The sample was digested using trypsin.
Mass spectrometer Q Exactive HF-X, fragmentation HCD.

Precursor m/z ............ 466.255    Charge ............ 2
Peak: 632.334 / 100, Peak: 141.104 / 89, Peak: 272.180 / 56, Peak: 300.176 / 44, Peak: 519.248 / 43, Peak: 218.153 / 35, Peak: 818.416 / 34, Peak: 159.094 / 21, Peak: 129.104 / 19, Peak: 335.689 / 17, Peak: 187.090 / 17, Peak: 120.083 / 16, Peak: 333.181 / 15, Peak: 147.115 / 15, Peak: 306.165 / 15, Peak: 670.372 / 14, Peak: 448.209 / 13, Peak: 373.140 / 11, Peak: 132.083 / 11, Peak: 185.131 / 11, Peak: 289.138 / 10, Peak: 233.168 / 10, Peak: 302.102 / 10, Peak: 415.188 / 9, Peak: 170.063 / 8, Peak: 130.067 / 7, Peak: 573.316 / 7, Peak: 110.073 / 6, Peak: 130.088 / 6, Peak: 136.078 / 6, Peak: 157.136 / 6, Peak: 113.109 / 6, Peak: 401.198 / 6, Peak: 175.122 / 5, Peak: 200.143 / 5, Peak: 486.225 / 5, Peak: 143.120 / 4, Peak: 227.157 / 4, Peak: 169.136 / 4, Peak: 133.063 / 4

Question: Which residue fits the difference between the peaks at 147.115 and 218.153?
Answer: The spacing of 71.038 matches alanine (A), whose residue mass is 71.037.

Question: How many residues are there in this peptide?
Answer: The peptide is 8 residues long.

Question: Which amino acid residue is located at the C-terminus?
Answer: Lysine [K].

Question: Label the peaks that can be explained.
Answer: 147.115 -> y1 | 218.153 -> y2 | 333.181 -> y3 | 448.209 -> y4 | 519.248 -> y5 | 632.334 -> y6 | 818.416 -> y7 | 300.176 -> b2 | 129.104 -> y1-H2O | 130.088 -> y1-NH3 | 200.143 -> y2-H2O | 401.198 -> y7-NH3 2+ | 272.180 -> a2 | 157.136 -> int(IA-CO) | 185.131 -> int(IA) | 302.102 -> int(ADD) | 373.140 -> int(ADDA) | 415.188 -> int(IADD) | 159.094 -> imm(W)

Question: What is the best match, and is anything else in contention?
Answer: IWIADDAK (prob. 0.99)